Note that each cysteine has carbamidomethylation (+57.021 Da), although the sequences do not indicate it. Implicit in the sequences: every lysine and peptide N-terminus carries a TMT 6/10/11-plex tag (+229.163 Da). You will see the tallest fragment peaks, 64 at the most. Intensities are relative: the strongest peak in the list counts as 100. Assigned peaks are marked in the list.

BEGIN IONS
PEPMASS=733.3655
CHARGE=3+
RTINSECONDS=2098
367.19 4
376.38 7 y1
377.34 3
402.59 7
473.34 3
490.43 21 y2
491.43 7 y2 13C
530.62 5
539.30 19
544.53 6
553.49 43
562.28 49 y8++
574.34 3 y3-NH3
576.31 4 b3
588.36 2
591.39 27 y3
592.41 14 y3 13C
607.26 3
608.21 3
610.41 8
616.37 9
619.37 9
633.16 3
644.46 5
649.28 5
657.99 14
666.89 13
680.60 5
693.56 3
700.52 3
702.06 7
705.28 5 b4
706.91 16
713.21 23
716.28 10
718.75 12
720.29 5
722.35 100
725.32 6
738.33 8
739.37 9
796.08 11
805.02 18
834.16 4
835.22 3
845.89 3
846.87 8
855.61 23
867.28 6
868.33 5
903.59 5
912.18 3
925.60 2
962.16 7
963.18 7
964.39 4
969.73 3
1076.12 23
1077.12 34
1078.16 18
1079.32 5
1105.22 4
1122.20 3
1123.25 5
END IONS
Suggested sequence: M[Oxidation]AQEEQNPGTEFTNK
Probability correct: 99%
Modified residues: oxidation on M1; Calculated monoisotopic mass: 2197.0727 Da; Share of listed intensity explained: 19%; Backbone bonds with an ion: 6 of 14; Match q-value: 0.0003; Species: Homo sapiens; Stretches of unproven order: M1-Q3, E5-N7, P8-F12

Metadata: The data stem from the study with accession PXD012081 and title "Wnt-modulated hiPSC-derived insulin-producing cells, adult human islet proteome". The sample originates from Homo sapiens. Sample conditions: run type: fraction series; material: hiPSC-derived pancreatic endocrine cells and adult pancreatic islets (mixed in TMT pool); extract: basic pH reversed-phase peptide fraction. Peptides were generated by digestion with trypsin. Spectra were recorded on Orbitrap Fusion using CID fragmentation. Fragments were measured at unit resolution, so match them within 0.5 m/z.